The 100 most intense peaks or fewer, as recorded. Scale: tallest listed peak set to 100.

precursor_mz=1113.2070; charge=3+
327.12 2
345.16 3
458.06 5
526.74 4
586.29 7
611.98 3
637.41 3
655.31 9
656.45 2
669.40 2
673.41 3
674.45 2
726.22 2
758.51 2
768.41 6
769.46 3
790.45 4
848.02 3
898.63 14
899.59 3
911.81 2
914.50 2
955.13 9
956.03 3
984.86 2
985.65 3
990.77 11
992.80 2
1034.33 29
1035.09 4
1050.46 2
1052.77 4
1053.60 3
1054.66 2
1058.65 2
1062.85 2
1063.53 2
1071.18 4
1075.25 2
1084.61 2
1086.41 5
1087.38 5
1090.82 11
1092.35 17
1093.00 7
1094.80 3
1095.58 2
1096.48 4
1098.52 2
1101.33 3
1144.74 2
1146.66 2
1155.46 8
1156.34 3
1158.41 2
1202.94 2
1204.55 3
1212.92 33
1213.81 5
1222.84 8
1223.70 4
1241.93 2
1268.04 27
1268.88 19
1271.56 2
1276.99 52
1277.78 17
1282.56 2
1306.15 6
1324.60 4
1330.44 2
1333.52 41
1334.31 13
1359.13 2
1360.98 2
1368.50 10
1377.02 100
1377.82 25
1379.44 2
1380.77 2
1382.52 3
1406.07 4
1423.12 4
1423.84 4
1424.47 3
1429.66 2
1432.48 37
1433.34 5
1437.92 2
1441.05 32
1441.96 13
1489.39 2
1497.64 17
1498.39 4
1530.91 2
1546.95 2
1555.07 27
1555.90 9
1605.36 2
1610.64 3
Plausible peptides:
1) [Carbamidomethyl]-ATDLQSIQDEISALTDEIDGISNRTEFNGK - 0.85
2) another sequence or form - 0.15
Formula: C139H225N39O56
Theoretical neutral mass: 3336.5957 Da
Error: +1.0 ppm
Share of listed intensity explained: 59%
Bond coverage: 18 of 29
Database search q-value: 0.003
Species: Bacillus subtilis
Labelled peaks:
327.12,b3-18
345.16,b3
526.74,y9^2+
586.29,b5
611.98,y11^2+
655.31,b6-18
656.45,b6-18 13C
673.41,b6
768.41,b7-18
790.45,y14^2+
848.02,y15^2+
898.63,y16^2+
955.13,y17^2+
990.77,y18^2+
1034.33,y19^2+
1090.82,y20^2+
1155.46,y21^2+
1158.41,b10
1212.92,y22^2+
1222.84,y11
1223.70,y11 13C
1268.04,y23-18^2+ or y23-17^2+
1271.56,b11
1276.99,y23^2+
1333.52,y24^2+
1377.02,y25^2+
1429.66,b13
1441.05,y26^2+
1497.64,y27^2+
1555.07,y28^2+
1605.36,y29^2+

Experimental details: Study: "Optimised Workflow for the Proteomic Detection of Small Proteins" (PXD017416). Species of origin: Bacillus subtilis subsp. subtilis str. 168. Sample conditions: strain: 168 trp+; material: cells (intracellular proteins); extract: Lys-C digest; method: LTQ Orbitrap Elite, CID. The fragmentation method was CID. Expect fragment mass errors of up to 0.5 m/z.